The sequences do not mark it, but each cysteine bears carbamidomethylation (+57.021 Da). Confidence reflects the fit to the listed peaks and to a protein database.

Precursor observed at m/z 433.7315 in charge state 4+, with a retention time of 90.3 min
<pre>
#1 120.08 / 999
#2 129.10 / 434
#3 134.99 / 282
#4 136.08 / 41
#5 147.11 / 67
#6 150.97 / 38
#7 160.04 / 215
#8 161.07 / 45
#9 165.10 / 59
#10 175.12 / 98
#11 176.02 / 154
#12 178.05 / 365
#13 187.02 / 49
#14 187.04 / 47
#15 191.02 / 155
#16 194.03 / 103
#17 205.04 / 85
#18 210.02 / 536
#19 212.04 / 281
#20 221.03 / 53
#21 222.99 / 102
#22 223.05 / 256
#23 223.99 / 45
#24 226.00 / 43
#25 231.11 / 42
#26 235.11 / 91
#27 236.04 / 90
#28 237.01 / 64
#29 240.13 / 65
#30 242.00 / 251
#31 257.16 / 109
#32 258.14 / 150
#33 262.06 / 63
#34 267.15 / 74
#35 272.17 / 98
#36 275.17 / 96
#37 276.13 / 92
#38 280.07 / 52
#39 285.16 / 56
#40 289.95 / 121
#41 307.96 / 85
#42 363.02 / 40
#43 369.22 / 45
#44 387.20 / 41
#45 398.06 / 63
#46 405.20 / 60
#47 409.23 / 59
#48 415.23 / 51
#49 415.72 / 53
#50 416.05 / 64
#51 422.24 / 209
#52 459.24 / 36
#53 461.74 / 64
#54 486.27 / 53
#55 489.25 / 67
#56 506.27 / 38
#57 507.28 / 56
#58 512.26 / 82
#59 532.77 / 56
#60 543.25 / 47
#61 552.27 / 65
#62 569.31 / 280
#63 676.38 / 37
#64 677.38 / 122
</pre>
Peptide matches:
1. AAKGSATKDFSVFFQK (prob. 0.99)
Modifications: none | Chemical formula: C80H122N20O23 | Calculated mass: 1730.8992 Da | Mass error: -1.3 ppm | Matched intensity: 34% | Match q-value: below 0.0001 | Protein: Mitochondrial proton/calcium exchanger protein (LETM1, O95202) | Position in protein: 277-292 | Precursor neutral mass: 1730.897 Da | Order taken from the database: A1-S5, T7-D9
Peak identities:
120.08  immonium F
129.10  y1-H2O
569.31  y4
422.24  y3
258.14  y2-NH3
257.16  y2-H2O
275.17  y2
147.11  y1
489.25  b10 2+
285.16  y4 2+
532.77  b11 2+
415.72  b9 2+
486.27  b6
415.23  b5

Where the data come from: The study's record names Homo sapiens and Mus musculus. Proteolysis: trypsin. The mass spectrometer used for acquisition was Q Exactive.